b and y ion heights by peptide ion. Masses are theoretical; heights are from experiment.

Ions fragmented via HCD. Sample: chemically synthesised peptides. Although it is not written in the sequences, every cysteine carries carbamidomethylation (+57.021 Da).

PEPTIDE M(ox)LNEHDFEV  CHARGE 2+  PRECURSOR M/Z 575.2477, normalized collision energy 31
118.086 85 y1
247.129 15 y2
261.127 42 b2
321.139 4 b5^2+
375.170 12 b3
378.653 67 b6^2+
452.187 11 b7^2+
504.212 18 b4
516.708 14 b8^2+
641.271 25 b5
646.283 28 y5
756.298 100 b6
775.326 6 y6
889.369 39 y7
903.367 79 b7
1002.453 14 y8
1032.409 47 b8

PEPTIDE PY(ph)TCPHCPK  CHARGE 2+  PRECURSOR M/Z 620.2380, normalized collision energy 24
244.166 100 y2
341.090 70 b2
404.196 61 y3
442.137 25 b3
498.659 56 b7^2+
547.185 6 b8^2+
602.168 62 b4
638.308 75 y5
798.339 20 y6
836.280 44 b6
899.386 75 y7
996.310 100 b7
1142.416 19 y8

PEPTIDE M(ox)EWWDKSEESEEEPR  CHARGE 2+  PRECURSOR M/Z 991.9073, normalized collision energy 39
175.119 30 y1
272.172 100 y2
277.085 28 b2
401.214 9 y3
463.165 22 b3
530.257 11 y4
746.332 23 y6
875.374 17 y7
1004.417 17 y8
1091.449 63 y9
1219.544 22 y10
1334.571 32 y11
1520.650 16 y12

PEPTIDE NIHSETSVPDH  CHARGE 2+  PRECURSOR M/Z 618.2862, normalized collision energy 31
156.077 71 y1
228.134 3 b2
271.104 11 y2
365.193 27 b3
368.156 100 y3
452.225 8 b4
467.225 5 y4
504.723 76 y9^2+
554.257 3 y5
561.265 5 y10^2+
581.268 7 b5
655.305 5 y6
682.315 8 b6
769.348 5 b7
784.347 5 y7
868.416 8 b8
871.379 27 y8
1008.438 15 y9
1080.496 7 b10

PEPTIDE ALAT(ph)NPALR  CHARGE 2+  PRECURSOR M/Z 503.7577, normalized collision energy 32
175.119 15 y1
185.128 72 b2
228.650 6 y4^2+
256.166 11 b3
285.672 1 y5^2+
288.203 5 y2
359.240 6 y3
411.697 1 y7^2+
456.293 100 y4
468.239 6 y8^2+
570.336 34 y5
751.350 3 y6
822.387 10 y7

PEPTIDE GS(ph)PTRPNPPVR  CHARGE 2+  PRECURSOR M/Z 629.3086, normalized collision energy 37
175.119 72 y1
340.198 3 y6^2+
371.240 4 y3
418.248 7 y7^2+
468.293 27 y4
517.299 83 y9^2+
679.389 100 y6

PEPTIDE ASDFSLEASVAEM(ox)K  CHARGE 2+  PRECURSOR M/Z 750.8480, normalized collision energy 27
147.113 4 y1
159.076 8 b2
274.103 40 b3
294.148 18 y2
421.172 13 b4
423.191 15 y3
494.228 36 y4
497.250 2 y9^2+
508.204 15 b5
593.296 18 y5
614.300 3 y11^2+
621.288 10 b6
680.328 40 y6
715.329 1 y13^2+
751.365 100 y7
821.368 7 b8
880.408 76 y8
908.400 2 b9
993.492 43 y9
1007.468 1 b10
1078.505 1 b11
1080.524 55 y10
1227.593 10 y11
1342.620 5 y12